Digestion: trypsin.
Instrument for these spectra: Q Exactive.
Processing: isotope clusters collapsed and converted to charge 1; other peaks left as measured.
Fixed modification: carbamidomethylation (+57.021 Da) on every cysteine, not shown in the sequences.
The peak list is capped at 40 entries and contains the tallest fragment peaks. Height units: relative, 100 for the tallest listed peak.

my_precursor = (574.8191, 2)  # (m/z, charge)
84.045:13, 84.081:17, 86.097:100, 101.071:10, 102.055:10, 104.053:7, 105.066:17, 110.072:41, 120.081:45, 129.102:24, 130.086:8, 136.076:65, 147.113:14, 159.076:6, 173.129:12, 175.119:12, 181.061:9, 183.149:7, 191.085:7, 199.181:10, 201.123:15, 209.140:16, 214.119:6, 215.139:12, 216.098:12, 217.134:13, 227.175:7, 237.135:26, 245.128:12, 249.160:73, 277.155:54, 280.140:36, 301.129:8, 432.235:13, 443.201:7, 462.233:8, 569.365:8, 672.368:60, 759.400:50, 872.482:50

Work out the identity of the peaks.
mz,ion
84.045,E-H2O immonium
86.097,L/I immonium
102.055,E immonium
136.076,Y immonium
159.076,internal-TG
173.129,internal-IS-CO
175.119,y1
199.181,internal-LI-CO
201.123,internal-IS
215.139,internal-IT
227.175,internal-LI
249.160,a2
277.155,b2
462.233,y4
672.368,y6
759.400,y7
872.482,y8

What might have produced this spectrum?
YLISPITGER [confident]

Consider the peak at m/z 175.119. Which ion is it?
m/z 175.119 represents y1, namely the last residue (R), charge 1+.